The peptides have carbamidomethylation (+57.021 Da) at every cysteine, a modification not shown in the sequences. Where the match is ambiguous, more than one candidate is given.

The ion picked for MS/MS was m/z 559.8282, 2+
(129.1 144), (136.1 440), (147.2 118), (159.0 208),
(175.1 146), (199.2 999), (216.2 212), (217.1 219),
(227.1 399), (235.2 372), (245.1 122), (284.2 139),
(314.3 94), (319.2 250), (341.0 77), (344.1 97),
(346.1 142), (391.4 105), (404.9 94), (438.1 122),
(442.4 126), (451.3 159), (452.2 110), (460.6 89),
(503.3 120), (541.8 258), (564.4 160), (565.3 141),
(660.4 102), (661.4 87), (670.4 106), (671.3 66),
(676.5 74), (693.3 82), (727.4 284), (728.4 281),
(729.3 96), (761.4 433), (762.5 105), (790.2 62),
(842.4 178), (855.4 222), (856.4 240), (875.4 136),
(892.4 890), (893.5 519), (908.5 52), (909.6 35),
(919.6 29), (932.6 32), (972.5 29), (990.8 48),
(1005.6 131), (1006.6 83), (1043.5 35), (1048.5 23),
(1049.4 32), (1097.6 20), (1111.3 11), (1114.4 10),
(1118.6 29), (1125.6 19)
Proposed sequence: IIMTELVTAK (0.99)
Elemental formula: C50H91N11O15S
Error: +0.1 ppm
Cleavages seen: 6 of 9
Order taken from the database: E5-V7, T8-A9
Fragment matches:
(129.1 144) [y1-H2O], (136.1 440) [?], (147.2 118) [y1], (159.0 208) [?],
(175.1 146) [?], (199.2 999) [a2], (216.2 212) [?], (217.1 219) [?],
(227.1 399) [b2], (235.2 372) [?], (245.1 122) [?], (284.2 139) [?],
(314.3 94) [?], (319.2 250) [y3], (341.0 77) [?], (344.1 97) [?],
(346.1 142) [?], (391.4 105) [?], (404.9 94) [?], (438.1 122) [?],
(442.4 126) [?], (451.3 159) [?], (452.2 110) [?], (460.6 89) [?],
(503.3 120) [y9++], (541.8 258) [?], (564.4 160) [?], (565.3 141) [?],
(660.4 102) [y6], (661.4 87) [?], (670.4 106) [?], (671.3 66) [?],
(676.5 74) [?], (693.3 82) [?], (727.4 284) [?], (728.4 281) [?],
(729.3 96) [?], (761.4 433) [y7], (762.5 105) [y7 isotope], (790.2 62) [?],
(842.4 178) [?], (855.4 222) [?], (856.4 240) [?], (875.4 136) [y8-NH3],
(892.4 890) [y8], (893.5 519) [y8 isotope], (908.5 52) [?], (909.6 35) [?],
(919.6 29) [?], (932.6 32) [?], (972.5 29) [b9], (990.8 48) [?],
(1005.6 131) [y9], (1006.6 83) [y9 isotope], (1043.5 35) [?], (1048.5 23) [?],
(1049.4 32) [?], (1097.6 20) [?], (1111.3 11) [?], (1114.4 10) [?],
(1118.6 29) [?], (1125.6 19) [?]

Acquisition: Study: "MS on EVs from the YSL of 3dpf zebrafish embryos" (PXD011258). The sample is from Danio rerio. Embryos dissociated with collagenase I; exosomes isolated from supernatant by ultracentrifugation; GFP-trap enrichment; nanoLC C18 100 min gradient on Orbitrap Fusion, HCD with ion trap MS2. Sample conditions: material: extracellular vesicles. For digestion, trypsin was used. MS/MS on LTQ Orbitrap, fragmentation by HCD. Expect fragment mass errors of up to 0.5 m/z.